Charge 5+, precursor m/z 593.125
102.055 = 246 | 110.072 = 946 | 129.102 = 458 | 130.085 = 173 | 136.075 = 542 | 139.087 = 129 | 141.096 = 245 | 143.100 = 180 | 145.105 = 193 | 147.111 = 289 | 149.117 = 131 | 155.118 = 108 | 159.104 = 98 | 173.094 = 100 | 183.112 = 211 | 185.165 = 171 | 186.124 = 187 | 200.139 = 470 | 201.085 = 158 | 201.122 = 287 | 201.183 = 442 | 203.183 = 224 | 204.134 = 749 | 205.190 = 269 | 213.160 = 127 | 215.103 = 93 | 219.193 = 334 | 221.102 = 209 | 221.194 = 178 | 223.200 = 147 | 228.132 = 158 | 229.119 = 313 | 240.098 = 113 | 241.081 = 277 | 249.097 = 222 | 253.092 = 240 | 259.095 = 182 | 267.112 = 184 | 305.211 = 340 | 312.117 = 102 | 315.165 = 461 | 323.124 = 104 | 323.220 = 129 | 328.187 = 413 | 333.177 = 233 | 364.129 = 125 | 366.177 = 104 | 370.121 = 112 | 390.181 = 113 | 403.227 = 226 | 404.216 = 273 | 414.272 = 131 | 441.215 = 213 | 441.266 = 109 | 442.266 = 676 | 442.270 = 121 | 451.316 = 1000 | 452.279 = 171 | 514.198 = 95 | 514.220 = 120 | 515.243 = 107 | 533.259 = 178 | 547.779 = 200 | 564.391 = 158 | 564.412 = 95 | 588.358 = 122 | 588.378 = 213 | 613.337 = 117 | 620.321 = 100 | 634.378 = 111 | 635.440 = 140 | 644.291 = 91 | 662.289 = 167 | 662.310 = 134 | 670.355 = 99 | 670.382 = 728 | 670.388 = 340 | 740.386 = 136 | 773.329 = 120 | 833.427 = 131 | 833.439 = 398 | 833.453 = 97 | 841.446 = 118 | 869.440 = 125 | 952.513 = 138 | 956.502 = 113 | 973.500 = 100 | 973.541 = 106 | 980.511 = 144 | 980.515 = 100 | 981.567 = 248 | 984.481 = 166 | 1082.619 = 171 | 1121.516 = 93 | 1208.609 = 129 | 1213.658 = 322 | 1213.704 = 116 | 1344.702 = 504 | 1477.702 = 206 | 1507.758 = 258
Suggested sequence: [+304.2054]-HIDYFNNQIIVDLVEQQHK[+304.2054]
Reliability: 99%
Not ruled out: nothing close
Mods: an iTRAQ 8-plex tag on the N-terminus and an iTRAQ 8-plex tag on K19
Theoretical neutral mass: 2960.5970 Da
Backbone bonds with an ion: 9 of 18
Protein match: Unconventional myosin-Id (MYO1E, A0ABI7Y7B4)
Location: 488-506
Organism: Felis catus
Neutral mass: 2960.589 Da
Fragment matches: {"E immonium": 102.06, "H immonium": 110.07, "Y immonium": 136.08, "tag ion": 305.21, "a1": 414.27, "b1": 442.27, "y1": 451.32, "b6++": 547.78, "y2": 588.38, "b3": 670.38, "b4": 833.45, "y5-NH3": 956.50, "y5": 973.54, "b5": 980.52, "b7": 1208.61}

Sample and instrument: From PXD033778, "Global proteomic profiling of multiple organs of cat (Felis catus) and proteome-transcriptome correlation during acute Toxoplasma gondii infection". Organism(s): Felis catus. The digesting enzyme was trypsin. Instrument: TripleTOF 5600.